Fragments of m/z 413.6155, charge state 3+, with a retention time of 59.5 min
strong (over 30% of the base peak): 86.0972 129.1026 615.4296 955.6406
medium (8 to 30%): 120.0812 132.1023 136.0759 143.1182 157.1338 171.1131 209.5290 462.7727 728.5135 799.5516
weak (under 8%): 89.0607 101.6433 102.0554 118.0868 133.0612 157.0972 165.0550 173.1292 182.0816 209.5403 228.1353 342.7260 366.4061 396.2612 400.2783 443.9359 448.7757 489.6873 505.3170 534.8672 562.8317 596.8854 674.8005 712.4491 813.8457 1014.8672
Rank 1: VAIGVALALRKK
Match confidence: good
Close rivals: none
PTMs: none; Chemical formula: C57H107N17O13; Theoretical neutral mass: 1237.8234 Da; Cleavages seen: 5 of 11; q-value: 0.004; Taxon: Homo sapiens
Peak assignments: 615.43 [y5]; 728.51 [y6]; 799.55 [y7]; 400.28 [y7^2+]; 955.64 [y9]; 534.87 [y10^2+]; 171.11 [b2]; 129.10 [y1-H2O]; 143.12 [a2]; 157.10 [int(GV)]; 228.14 [int(GVA)]; 86.10 [imm(L/I)]

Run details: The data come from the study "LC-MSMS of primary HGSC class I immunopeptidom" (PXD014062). Organism of origin: Homo sapiens. Sample conditions: material: ovarian tumor tissue; clinical group: high-grade serous ovarian carcinoma; extract: MHC class I immunoprecipitated peptides (W6/32). Sample preparation did not include digestion with a protease. For these measurements the instrument was Q Exactive HF.